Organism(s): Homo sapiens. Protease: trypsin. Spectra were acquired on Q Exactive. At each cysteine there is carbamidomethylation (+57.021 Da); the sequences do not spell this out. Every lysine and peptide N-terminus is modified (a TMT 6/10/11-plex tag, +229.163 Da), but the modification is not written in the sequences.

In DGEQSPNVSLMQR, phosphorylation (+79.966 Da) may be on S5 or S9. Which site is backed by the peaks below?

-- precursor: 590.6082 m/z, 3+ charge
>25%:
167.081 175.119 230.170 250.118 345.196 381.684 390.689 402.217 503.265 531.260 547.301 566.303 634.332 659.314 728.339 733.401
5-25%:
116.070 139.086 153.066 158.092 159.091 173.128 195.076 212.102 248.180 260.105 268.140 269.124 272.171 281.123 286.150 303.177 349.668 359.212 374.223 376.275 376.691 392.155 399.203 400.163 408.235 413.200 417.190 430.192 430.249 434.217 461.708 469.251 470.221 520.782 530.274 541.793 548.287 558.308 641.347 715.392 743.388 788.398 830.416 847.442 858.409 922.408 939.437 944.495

The answer is S5, corresponding to DGEQS[+79.9663]PNVSLMQR. S5, not S9, is consistent with y5 at 634.332, y6 at 733.401 and y7 at 847.442.

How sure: secure, 99%
Fragment annotation: b3 at 531.260, y5 at 634.332, a3 at 503.265, y1 at 175.119, b4 at 659.314, y6 at 733.401, b5-H3PO4 at 728.339, b2 at 402.217, y4 at 547.301, whole tag at 230.170, b1 at 345.196, y2-NH3 at 286.150, y3 at 434.217, y7 at 847.442, PN internal at 212.102, y3-NH3 at 417.190, MQ internal at 260.105, y2 at 303.177, y7-NH3 at 830.416, y1-NH3 at 158.092, y4-NH3 at 530.274, b7-H3PO4 at 939.437, a2 at 374.223, y8 at 944.495, y6-H2O at 715.392